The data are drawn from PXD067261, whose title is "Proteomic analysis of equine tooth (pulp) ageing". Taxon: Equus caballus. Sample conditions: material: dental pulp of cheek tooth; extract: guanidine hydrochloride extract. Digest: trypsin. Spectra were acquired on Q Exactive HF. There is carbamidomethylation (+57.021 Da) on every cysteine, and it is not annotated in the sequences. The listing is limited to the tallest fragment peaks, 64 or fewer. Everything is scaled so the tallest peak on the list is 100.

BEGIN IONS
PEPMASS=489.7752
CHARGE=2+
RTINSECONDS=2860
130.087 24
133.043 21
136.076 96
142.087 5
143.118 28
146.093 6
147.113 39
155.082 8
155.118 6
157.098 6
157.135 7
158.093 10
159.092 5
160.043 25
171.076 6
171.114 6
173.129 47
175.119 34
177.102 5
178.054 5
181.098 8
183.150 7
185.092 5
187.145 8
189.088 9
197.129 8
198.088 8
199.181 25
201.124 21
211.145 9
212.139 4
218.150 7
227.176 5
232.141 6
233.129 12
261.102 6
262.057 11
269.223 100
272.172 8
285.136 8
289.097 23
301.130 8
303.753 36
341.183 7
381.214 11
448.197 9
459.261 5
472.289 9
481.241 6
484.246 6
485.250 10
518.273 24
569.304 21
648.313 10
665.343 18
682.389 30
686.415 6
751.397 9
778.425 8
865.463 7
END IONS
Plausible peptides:
#1 ISIFHYAK (0.99)
Mods: none; Elemental formula: C48H71N11O11; Theoretical neutral mass: 977.5335 Da; Precursor mass error: +2.4 ppm; Backbone bonds with an ion: 7 of 7; Protein: Myelin protein P0 (MPZ, Q6WEB5); Residues: 77-84; Protein's organism: Equus caballus; Measured neutral mass: 977.536 Da; Termini: one end was not made by the enzyme
Peak annotations: y1 at 147.113 | y2 at 218.150 | y3 at 381.214 | y4 at 518.273 | y5 at 665.343 | y6 at 778.425 | y7 at 865.463 | b2 at 201.124 | y1-NH3 at 130.087 | y5-NH3 at 648.313 | a2 at 173.129 | int FHY at 448.197 | int SIFH at 485.250 | immonium Y at 136.076